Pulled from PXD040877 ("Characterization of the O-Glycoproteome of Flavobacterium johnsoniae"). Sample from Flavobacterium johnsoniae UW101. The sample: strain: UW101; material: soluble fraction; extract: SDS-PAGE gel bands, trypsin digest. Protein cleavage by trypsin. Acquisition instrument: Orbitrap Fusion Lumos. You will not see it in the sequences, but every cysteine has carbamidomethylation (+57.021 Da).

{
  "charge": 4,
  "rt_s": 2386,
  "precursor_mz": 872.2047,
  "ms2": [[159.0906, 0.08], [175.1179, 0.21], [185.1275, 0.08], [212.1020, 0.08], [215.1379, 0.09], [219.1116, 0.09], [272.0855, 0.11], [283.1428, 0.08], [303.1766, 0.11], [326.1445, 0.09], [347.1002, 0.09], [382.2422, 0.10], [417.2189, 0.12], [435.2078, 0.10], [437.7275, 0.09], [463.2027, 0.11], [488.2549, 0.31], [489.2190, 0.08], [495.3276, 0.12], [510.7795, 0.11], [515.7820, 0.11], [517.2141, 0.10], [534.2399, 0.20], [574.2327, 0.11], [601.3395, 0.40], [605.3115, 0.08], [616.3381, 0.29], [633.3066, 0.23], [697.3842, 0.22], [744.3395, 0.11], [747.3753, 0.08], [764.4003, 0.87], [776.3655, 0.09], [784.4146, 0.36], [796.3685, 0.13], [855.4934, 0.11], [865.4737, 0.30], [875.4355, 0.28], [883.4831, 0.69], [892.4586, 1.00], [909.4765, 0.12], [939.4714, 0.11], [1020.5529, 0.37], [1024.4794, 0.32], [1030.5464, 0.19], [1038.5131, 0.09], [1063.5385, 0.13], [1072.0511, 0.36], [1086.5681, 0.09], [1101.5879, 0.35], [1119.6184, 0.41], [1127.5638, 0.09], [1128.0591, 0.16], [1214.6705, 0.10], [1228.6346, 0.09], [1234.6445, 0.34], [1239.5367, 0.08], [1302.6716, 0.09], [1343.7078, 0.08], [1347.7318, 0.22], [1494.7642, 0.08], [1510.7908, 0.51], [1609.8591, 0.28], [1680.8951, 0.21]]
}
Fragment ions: 175.1179 y1 +R; 303.1766 y2 +Q; 417.2189 y3 +N; 488.2549 y4 +A; 601.3395 y5 +L; 764.4003 y6 +Y; 892.4586 y7 +Q; 1020.5529 y8 +K; 510.7795 y8^2+; 1119.6184 y9 +V; 1234.6445 y10 +D; 1347.7318 y11 +L; 1510.7908 y12 +Y; 1609.8591 y13 +V; 1680.8951 y14 +A; 909.4765 y15^2+ +H; 1072.0511 y18^2+ +PNN; 1228.6346 y21^2+ +AIE; 382.2422 b3 +[Delta:H(2)C(2)]-KVQ; 495.3276 b4 +L; 697.3842 b6 +SD; 784.4146 b7 +S; 883.4831 b8 +V; 1030.5464 b9 +F; 515.7820 b9^2+; 1101.5879 b10 +A; 1214.6705 b11 +I; 1343.7078 b12 +E; 747.3753 y6-17; 875.4355 y7-17; 1063.5385 y18-17^2+; 1127.5638 y19-18^2+; 1128.0591 y19-17^2+; 865.4737 b8-18; 855.4934 a8; 185.1275 internal AI; 212.1020 internal PN; 219.1116 internal FA; 326.1445 internal PNN; 463.2027 internal PNNH; 534.2399 internal PNNHA; 633.3066 internal PNNHAV
Putative peptide: [Delta:H(2)C(2)]-KVQLSDSVFAIEPNNHAVYLDVKQYLANQR
Probability: 85%
Modified residues: an acetaldehyde adduct on the N-terminus
Calculated monoisotopic mass: 3484.8103 Da
Error: -5.9 ppm
Matched intensity: 81%
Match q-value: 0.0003
Source protein: Large ribosomal subunit protein uL4 (rplD, A5FMY0)
Order not fixed by the main ion series: K1-Q3, S5-D6, P13-N15